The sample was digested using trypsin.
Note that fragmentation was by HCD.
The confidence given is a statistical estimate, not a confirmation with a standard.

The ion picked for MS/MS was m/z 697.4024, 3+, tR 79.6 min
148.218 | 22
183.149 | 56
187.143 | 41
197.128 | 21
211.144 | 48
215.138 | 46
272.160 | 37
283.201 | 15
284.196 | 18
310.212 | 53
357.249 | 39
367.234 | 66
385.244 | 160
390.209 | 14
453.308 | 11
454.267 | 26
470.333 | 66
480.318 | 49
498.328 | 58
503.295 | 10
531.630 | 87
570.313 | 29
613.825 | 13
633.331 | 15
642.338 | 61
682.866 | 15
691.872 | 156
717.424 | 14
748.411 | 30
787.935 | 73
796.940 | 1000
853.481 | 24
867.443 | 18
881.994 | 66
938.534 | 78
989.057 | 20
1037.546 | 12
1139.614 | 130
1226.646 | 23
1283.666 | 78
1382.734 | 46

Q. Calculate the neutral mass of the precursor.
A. Applying (m/z − 1.00728) × 3 yields 2089.185 Da.

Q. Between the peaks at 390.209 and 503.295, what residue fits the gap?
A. The step is 113.086; leucine or isoleucine (L/I) has residue mass 113.084 and matches it.

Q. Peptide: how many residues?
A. Length: 20 residues.

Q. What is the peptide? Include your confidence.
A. ITLGIPIVGSPSTHTLLTNR
Probability: 99%

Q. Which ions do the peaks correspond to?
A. 390.209 y3; 503.295 y4; 717.424 y6; 1139.614 y10; 570.313 y10++; 1226.646 y11; 613.825 y11++; 1283.666 y12; 642.338 y12++; 1382.734 y13; 691.872 y13++; 748.411 y14++; 796.940 y15++; 853.481 y16++; 881.994 y17++; 938.534 y18++; 989.057 y19++; 215.138 b2; 385.244 b4; 498.328 b5; 633.331 y12-H2O++; 682.866 y13-H2O++; 787.935 y15-H2O++; 197.128 b2-H2O; 310.212 b3-H2O; 367.234 b4-H2O; 480.318 b5-H2O; 187.143 a2; 357.249 a4; 470.333 a5; 183.149 internal IP-CO; 211.144 internal IP; 272.160 internal TLG; 284.196 internal LGI; 454.267 internal PIVGS

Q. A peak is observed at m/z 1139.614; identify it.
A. The signal at m/z 1139.614 corresponds to y10, namely the last 10 residues (PSTHTLLTNR), charge 1+.

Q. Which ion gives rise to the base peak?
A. Ion: y15++. m/z: 796.940. Corresponds to the last 15 residues (PIVGSPSTHTLLTNR), charge 2+.

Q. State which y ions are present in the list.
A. y3, y4, y6, y10, y11, y12, y13, y14, y15, y16, y17, y18 and y19.